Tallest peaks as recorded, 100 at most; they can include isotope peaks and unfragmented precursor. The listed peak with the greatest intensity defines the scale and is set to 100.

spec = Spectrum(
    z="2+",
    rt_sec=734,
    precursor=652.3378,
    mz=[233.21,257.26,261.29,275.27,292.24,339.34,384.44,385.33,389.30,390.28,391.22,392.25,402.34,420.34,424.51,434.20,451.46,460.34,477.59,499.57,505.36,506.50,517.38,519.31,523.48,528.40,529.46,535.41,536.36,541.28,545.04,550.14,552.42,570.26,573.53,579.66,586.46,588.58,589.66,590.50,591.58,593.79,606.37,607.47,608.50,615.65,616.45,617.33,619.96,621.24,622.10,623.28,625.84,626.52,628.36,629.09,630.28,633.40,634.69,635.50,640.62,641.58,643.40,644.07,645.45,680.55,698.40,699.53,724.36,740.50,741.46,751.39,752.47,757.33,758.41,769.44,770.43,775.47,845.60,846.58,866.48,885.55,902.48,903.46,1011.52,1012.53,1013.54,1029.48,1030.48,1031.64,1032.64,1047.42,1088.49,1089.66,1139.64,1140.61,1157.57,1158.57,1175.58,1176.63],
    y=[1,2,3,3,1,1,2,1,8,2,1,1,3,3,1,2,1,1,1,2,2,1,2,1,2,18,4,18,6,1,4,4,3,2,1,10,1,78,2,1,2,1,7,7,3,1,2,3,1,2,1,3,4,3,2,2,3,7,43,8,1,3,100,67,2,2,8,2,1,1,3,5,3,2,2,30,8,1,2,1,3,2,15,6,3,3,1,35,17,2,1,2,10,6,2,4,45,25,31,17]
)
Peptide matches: {"KSGEGFYPYKK": 0.99}
Precursor error: +0.2 ppm | Intensity explained: 61% | Neutral mass: 1302.661 Da
Assigned peaks:
643.40 prec-H2O++
588.58 y10++
1157.57 b10
1029.48 b9
1175.58 y10
769.44 b7
535.41 y4
1176.63 y10 iso1
1030.48 b9 iso1
902.48 y7
1088.49 y9
770.43 b7 iso1
698.40 y5
606.37 b6
903.46 y7 iso1
536.36 y4 iso1
1089.66 y9 iso1
751.39 b7-H2O
1140.61 b10-NH3
402.34 b4
275.27 y2
1012.53 b9-NH3
741.46 a7
866.48 b8
1011.52 b9-H2O
420.34 y3-H2O
257.26 y2-H2O
517.38 y4-H2O
1139.64 b10-H2O
699.53 y5 iso1

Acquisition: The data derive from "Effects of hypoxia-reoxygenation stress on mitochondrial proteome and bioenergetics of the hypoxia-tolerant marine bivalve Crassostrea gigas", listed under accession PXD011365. In terms of species, the sample is from Magallana gigas. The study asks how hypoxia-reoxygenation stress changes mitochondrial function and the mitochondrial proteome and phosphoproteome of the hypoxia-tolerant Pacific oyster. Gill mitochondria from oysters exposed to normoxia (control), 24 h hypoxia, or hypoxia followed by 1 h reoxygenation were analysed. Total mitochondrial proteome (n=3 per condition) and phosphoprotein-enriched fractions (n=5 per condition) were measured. The proteins had been digested by trypsin. Dissociation method: CID. Fragment m/z values are accurate only to about 0.5.